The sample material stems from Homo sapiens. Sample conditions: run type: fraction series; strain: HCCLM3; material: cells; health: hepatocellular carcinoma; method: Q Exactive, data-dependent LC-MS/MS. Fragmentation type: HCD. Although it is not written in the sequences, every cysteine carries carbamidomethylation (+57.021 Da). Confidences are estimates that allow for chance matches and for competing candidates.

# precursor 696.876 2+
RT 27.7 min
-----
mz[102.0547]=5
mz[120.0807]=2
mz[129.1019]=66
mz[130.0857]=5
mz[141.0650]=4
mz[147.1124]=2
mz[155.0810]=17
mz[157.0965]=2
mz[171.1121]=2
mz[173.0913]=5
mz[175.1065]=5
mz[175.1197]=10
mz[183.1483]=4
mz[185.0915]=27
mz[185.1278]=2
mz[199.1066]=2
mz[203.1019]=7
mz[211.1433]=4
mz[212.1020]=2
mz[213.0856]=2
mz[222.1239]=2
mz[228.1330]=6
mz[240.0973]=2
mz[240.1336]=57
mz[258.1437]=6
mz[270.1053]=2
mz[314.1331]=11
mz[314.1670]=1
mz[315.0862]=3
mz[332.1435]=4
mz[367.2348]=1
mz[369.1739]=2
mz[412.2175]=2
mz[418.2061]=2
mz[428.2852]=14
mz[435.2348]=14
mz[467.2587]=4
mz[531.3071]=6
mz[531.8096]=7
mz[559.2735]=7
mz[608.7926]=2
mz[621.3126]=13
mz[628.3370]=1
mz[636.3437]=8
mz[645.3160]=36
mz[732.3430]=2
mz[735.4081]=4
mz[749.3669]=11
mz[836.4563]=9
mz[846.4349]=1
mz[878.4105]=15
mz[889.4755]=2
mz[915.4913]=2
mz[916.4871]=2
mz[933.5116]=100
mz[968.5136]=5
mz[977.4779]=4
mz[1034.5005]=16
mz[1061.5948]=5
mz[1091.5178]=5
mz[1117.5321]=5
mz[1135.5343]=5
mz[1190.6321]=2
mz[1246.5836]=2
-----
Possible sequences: {"TTEKPTVTVNFR": "almost certain"}
Modified residues: none
Chemical formula: C61H101N17O20
Theoretical neutral mass: 1391.7409 Da
Backbone bonds with an ion: 7 of 11
Order not fixed by the main ion series: T8-F11
Identified fragments: y8 933.51, b2-18 185.09, b3-18 314.13, y1 175.12, y7 836.46, y5 636.34, b2 203.10, y9^2+i 531.81, y9^2 531.31, a2 175.11, imm E 102.05, y9 1061.59, b3 332.14, y6 735.41, y8^2 467.26, imm F 120.08, y8-17 916.49, y8-18 915.49, y10 1190.63